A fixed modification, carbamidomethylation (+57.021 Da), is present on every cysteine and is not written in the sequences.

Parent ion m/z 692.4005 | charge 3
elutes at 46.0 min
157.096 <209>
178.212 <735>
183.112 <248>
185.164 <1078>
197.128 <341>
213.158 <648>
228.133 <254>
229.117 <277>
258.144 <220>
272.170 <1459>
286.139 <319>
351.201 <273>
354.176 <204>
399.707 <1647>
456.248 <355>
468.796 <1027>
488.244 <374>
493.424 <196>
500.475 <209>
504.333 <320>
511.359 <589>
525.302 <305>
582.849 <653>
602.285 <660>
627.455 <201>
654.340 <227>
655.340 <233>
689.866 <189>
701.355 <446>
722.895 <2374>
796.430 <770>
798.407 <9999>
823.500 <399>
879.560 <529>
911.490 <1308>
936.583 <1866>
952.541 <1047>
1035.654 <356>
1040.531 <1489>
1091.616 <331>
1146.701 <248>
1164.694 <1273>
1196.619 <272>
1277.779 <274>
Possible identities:
  LVGKLPASLGVEIPVNSEPR | almost certain, 99%
Monoisotopic mass: 2074.1786 Da
Cleavages seen: 11 of 19
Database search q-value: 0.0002
Precursor neutral mass: 2074.180 Da
Peak identities:
157.096 <209> = internal-VG
178.212 <735> = ?
183.112 <248> = ?
185.164 <1078> = a2
197.128 <341> = internal-PV
213.158 <648> = b2
228.133 <254> = ?
229.117 <277> = internal-VE
258.144 <220> = internal-SLG
272.170 <1459> = y2
286.139 <319> = internal-GVE
351.201 <273> = ?
354.176 <204> = ?
399.707 <1647> = y7²⁺
456.248 <355> = y8²⁺
468.796 <1027> = b10²⁺
488.244 <374> = y4
493.424 <196> = ?
500.475 <209> = ?
504.333 <320> = ?
511.359 <589> = b5
525.302 <305> = internal-PASLGV
582.849 <653> = b12²⁺
602.285 <660> = y5
627.455 <201> = ?
654.340 <227> = ?
655.340 <233> = ?
689.866 <189> = y13-H2O²⁺
701.355 <446> = y6
722.895 <2374> = ?
796.430 <770> = ?
798.407 <9999> = y7
823.500 <399> = ?
879.560 <529> = b9
911.490 <1308> = y8
936.583 <1866> = b10
952.541 <1047> = ?
1035.654 <356> = b11
1040.531 <1489> = y9
1091.616 <331> = ?
1146.701 <248> = ?
1164.694 <1273> = b12
1196.619 <272> = y11
1277.779 <274> = b13

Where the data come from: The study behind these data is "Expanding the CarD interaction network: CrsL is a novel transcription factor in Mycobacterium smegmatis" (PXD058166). The sample was obtained from Mycolicibacterium smegmatis. Digestion protease: trypsin. Acquisition details: instrument Orbitrap Fusion Lumos, fragmentation HCD.